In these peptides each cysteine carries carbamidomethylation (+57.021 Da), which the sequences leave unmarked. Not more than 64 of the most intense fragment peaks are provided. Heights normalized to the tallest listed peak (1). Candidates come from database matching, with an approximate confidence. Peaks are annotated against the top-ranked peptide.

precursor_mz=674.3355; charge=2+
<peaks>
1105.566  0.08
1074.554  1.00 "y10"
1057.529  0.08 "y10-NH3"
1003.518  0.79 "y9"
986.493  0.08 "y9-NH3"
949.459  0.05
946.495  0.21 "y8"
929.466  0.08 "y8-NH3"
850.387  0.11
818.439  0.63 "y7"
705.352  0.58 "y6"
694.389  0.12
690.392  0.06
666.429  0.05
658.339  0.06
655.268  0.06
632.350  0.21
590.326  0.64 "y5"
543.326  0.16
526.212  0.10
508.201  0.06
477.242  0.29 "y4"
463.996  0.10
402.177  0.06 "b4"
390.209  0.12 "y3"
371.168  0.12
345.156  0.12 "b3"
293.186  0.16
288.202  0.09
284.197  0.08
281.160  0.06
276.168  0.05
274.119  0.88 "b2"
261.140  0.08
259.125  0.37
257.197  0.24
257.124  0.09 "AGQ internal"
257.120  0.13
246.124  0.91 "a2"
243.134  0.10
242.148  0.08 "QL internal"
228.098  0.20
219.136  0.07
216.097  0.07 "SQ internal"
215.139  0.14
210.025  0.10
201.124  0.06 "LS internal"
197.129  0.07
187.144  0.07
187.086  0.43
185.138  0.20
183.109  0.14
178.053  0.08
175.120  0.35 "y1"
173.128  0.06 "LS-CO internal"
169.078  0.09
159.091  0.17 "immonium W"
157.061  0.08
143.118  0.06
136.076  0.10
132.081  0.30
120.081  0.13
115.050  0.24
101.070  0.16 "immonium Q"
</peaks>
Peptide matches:
#1 SWAGQLDLSSQR [0.99]
Elemental formula: C57H90N18O20; Monoisotopic mass: 1346.6579 Da; Precursor error: -1.1 ppm; Bonds covered: 9 of 11; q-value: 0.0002; Order taken from the database: S1-W2, S10-Q11

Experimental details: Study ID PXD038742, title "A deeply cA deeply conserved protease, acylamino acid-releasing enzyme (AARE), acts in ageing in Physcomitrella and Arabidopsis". The sample: organism: Physcomitrella patens. The protein sample was treated with trypsin for digestion. Run on Q Exactive.